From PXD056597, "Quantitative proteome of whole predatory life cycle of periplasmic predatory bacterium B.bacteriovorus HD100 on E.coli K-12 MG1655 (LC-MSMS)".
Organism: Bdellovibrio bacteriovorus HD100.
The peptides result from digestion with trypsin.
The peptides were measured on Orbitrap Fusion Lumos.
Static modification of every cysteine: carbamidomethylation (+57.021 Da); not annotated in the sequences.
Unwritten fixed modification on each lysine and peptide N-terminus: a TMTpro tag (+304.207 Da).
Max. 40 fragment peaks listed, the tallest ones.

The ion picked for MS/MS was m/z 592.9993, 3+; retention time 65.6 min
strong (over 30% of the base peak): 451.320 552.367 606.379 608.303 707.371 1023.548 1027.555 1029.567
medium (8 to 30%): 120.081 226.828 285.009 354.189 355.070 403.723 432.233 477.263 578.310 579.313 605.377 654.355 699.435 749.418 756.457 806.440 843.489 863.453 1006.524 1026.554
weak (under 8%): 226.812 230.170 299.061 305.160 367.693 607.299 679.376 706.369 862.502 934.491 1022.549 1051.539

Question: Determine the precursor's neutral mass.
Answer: Computed: 1775.976 Da. Method: (m/z − 1.00728) × 3.

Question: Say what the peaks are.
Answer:
- y(1) +K, 451.320
- y(2) +T, 552.367
- y(3) +F, 699.435
- y(4) +G, 756.457
- y(5) +S, 843.489
- y(11)(2+), 679.376
- b(2) +DG, 477.263
- b(3) +M, 608.303
- b(4) +V, 707.371
- b(5) +V, 806.440
- b(6) +G, 863.453
- b(7) +A, 934.491
- immonium F, 120.081

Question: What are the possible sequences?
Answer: DGMVVGASGFTK
Estimated confidence: 0.99
Runners-up: none found